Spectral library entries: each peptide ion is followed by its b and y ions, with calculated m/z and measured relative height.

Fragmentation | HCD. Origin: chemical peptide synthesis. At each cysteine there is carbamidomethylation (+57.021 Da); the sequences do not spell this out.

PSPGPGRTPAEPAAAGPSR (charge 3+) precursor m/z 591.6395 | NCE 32
175.12[6] <y1>
185.09[21] <b2>
339.17[5] <b4>
363.70[30] <y8(2+)>
416.23[14] <y4>
487.26[16] <y5>
524.26[6] <b11(2+)>
558.30[18] <y6>
608.31[4] <b13(2+)>
629.34[12] <y7>
669.35[4] <y14(2+)>
717.88[17] <y15(2+)>
726.39[25] <y8>
746.39[33] <y16(2+)>
794.91[100] <y17(2+)>
838.43[23] <y18(2+)>
1047.52[5] <b11>

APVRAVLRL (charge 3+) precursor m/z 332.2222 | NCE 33
132.10[3] <y1>
169.10[2] <b2>
212.64[2] <b4(2+)>
288.20[8] <y2>
354.23[1] <b7(2+)>
364.25[13] <y6(2+)>
401.29[12] <y3>
413.78[100] <y7(2+)>
424.27[4] <b4>
462.31[45] <y8(2+)>
500.36[6] <y4>
571.39[17] <y5>
727.49[1] <y6>

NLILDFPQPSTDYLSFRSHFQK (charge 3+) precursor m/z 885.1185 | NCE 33
147.11[16] <y1>
228.13[94] <b2>
275.17[7] <y2>
341.22[100] <b3>
422.24[16] <y3>
764.88[21] <y12(2+)>
802.43[8] <y6>
856.92[96] <y14(2+)>
969.48[70] <y16(2+)>
1036.53[19] <y8>
1043.01[34] <y17(2+)>
1100.53[12] <y18(2+)>
1157.07[15] <y19(2+)>
1312.68[14] <y10>
1427.71[10] <y11>
1712.84[40] <y14>

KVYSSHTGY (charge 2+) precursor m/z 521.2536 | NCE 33
182.08[20] <y1>
228.17[15] <b2>
239.10[15] <y2>
326.14[3] <y6(2+)>
340.15[13] <y3>
351.68[19] <b6(2+)>
391.23[4] <b3>
402.21[17] <b7(2+)>
430.72[11] <b8(2+)>
477.21[21] <y4>
564.24[15] <y5>
565.30[6] <b5>
651.27[32] <y6>
702.36[17] <b6>
803.40[2] <b7>
814.34[100] <y7>
860.43[2] <b8>
913.41[41] <y8>

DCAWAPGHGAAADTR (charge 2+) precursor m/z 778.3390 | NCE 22
276.06[4] <b2>
276.17[47] <y2>
347.10[20] <b3>
391.19[2] <y3>
462.23[1] <y4>
476.73[14] <y10(2+)>
512.25[10] <y11(2+)>
533.18[18] <b4>
533.27[2] <y5>
604.22[40] <b5>
604.30[2] <y6>
640.81[12] <y13(2+)>
661.33[9] <y7>
720.83[22] <y14(2+)>
758.29[1] <b7>
798.39[2] <y8>
855.41[4] <y9>
895.35[4] <b8>
952.46[100] <y10>
1023.50[26] <y11>
1094.45[2] <b11>
1165.48[1] <b12>
1209.58[4] <y12>
1280.51[40] <b13>

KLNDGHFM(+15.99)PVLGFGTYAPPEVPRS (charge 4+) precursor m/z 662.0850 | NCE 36
106.05[10] <y1>
242.19[3] <b2>
342.69[27] <y6(2+)>
359.20[8] <y3>
391.21[100] <y7(2+)>
426.73[2] <y8(2+)>
458.27[13] <y4>
471.26[4] <b4>
480.22[11] <b8(2+)>
528.28[2] <b5>
528.75[2] <b9(2+)>
544.27[2] <b15(3+)>
578.28[21] <b10(2+)>
587.31[7] <y5>
634.83[17] <b11(2+)>
663.34[28] <b12(2+)>
665.34[3] <b6>
684.37[52] <y6>
736.87[10] <b13(2+)>
765.38[16] <b14(2+)>
781.42[87] <y7>
812.40[4] <b7>
815.91[13] <b15(2+)>
852.46[13] <y8>
959.44[6] <b8>
1015.52[3] <y9>

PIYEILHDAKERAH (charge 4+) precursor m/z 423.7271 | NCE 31
156.08[31] <y1>
192.11[2] <y3(2+)>
211.14[24] <b2>
227.11[4] <y2>
256.63[1] <y4(2+)>
320.68[6] <y5(2+)>
321.83[20] <y8(3+)>
356.20[30] <y6(2+)>
359.52[5] <y9(3+)>
374.21[10] <b3>
383.21[8] <y3>
397.22[4] <y10(3+)>
413.71[42] <y7(2+)>
433.74[1] <b7(2+)>
440.23[2] <y11(3+)>
482.24[100] <y8(2+)>
491.26[5] <b8(2+)>
494.59[22] <y12(3+)>
503.25[35] <b4>
512.26[21] <y4>
512.94[1] <b13(3+)>
532.28[5] <y13(3+)>
538.78[54] <y9(2+)>
595.33[57] <y10(2+)>
616.33[10] <b5>
640.35[12] <y5>
659.85[59] <y11(2+)>
711.39[22] <y6>
729.42[3] <b6>
741.38[43] <y12(2+)>
826.42[31] <y7>
963.48[10] <y8>
1076.56[2] <y9>

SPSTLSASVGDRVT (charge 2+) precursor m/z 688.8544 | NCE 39
120.07[1] <y1>
185.09[67] <b2>
219.13[2] <y2>
272.12[18] <b3>
373.17[14] <b4>
375.24[47] <y3>
446.23[2] <y9(2+)>
486.26[4] <b5>
490.26[3] <y4>
547.28[27] <y5>
573.29[2] <b6>
629.33[2] <b13(2+)>
644.33[1] <b7>
645.34[4] <y13(2+)>
646.35[16] <y6>
733.38[43] <y7>
804.42[41] <y8>
887.45[2] <b10>
891.45[100] <y9>
1004.54[37] <y10>
1105.58[22] <y11>
1192.62[31] <y12>

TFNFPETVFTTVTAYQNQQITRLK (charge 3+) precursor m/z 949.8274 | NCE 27
147.11[1] <y1>
249.12[18] <b2>
363.17[33] <b3>
510.23[12] <b4>
517.35[3] <y4>
882.98[4] <y15(2+)>
956.52[14] <y16(2+)>
1006.05[7] <y17(2+)>
1056.58[8] <y18(2+)>
1121.10[6] <y19(2+)>
1128.65[2] <y9>
1169.62[100] <y20(2+)>
1243.16[10] <y21(2+)>
1300.18[16] <y22(2+)>
1463.80[8] <y12>
1663.91[3] <y14>

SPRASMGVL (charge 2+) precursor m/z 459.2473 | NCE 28
132.10[47] <y1>
185.09[1] <b2>
231.17[6] <y2>
288.19[1] <y3>
315.66[1] <b6(2+)>
341.19[1] <b3>
344.17[5] <b7(2+)>
393.70[2] <b8(2+)>
412.23[1] <b4>
419.23[1] <y4>
499.26[3] <b5>
630.30[10] <b6>
687.32[100] <b7>
733.40[1] <y7>
786.39[72] <b8>
830.46[1] <y8>

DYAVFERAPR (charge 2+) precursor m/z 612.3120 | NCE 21
175.12[1] <y1>
272.17[1] <y2>
279.10[3] <b2>
343.21[2] <y3>
350.13[7] <b3>
449.20[4] <b4>
473.27[1] <y8(2+)>
499.31[13] <y4>
554.80[100] <y9(2+)>
596.27[2] <b5>
725.31[4] <b6>
881.42[1] <b7>
952.45[1] <b8>

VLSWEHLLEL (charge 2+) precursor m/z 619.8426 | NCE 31
132.10[44] <y1>
213.16[95] <b2>
261.14[14] <y2>
300.19[13] <b3>
624.37[29] <y5>
752.37[22] <b6>
753.41[16] <y6>
865.46[39] <b7>
939.49[16] <y7>
978.54[29] <b8>
1026.53[100] <y8>
1107.58[17] <b9>
1139.61[23] <y9>